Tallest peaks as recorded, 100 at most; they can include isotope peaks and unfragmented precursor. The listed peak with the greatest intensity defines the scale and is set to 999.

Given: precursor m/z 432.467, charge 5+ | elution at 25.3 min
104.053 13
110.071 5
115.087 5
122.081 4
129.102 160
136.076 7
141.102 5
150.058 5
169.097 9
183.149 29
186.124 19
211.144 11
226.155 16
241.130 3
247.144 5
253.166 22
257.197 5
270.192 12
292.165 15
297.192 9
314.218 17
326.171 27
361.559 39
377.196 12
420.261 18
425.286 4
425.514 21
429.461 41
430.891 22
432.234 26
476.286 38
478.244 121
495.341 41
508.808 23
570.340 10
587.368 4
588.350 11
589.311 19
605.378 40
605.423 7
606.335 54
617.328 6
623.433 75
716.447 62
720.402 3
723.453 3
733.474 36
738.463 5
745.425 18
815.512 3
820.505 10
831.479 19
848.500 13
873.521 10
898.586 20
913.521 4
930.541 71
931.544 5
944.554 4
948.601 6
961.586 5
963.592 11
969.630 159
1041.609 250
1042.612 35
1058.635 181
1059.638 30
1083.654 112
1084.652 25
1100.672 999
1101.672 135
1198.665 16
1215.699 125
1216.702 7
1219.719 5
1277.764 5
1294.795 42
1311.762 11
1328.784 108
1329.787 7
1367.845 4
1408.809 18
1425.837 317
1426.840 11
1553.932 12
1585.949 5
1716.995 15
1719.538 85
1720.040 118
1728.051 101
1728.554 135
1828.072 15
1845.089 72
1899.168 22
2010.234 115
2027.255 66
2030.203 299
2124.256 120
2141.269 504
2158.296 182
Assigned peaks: immonium M = 104.053; immonium Y = 136.076; y_1 = 150.058; b_2-17 = 169.097; internal PL-28 = 183.149; b_2 = 186.124; internal PL = 211.144; internal KP = 226.155; internal KK = 257.197; internal LR = 270.192; internal KY = 292.165; b_3-17 = 297.192; b_3 = 314.218; internal PLD = 326.171; y_3 = 377.196; internal KKY = 420.261; b_4-17 = 425.286; y_4 = 478.244; internal LRPK = 495.341; b_5-18 = 587.368; b_5-17 = 588.350; y_5-17 = 589.311; b_5 = 605.378; y_5 = 606.335; b_6-17 = 716.447; b_6 = 733.474; y_7 = 831.479; b_9-17 = 1041.609; b_9-17+i = 1042.612; b_9 = 1058.635; b_9+i = 1059.638; y_9-17 = 1083.654; y_9-17+i = 1084.652; y_9 = 1100.672; y_9+i = 1101.672; y_10-17 = 1198.665; y_10 = 1215.699; y_10+i = 1216.702; y_11-17 = 1311.762; y_11 = 1328.784; y_11+i = 1329.787; y_12-17 = 1408.809; y_12 = 1425.837; y_12+i = 1426.840; y_13 = 1553.932; y_14 = 1716.995; y_15-17 = 1828.072; y_15 = 1845.089; y_17 = 2030.203; parent = 2158.296
Top hit: KGKKYKPLDLRPKKTRAM
Conf.: 99%
Lower-ranked matches: none close
PTMs: none
Molecular formula: C97H172N30O23S
Matched intensity: 62%
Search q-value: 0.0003
Neutral mass: 2157.299 Da
Order not shown by the fragments: L10-R11, P12-K13, R16-A17

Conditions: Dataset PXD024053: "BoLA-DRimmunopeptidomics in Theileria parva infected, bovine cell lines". The analysed material came from Bos taurus. No protease was added before measurement.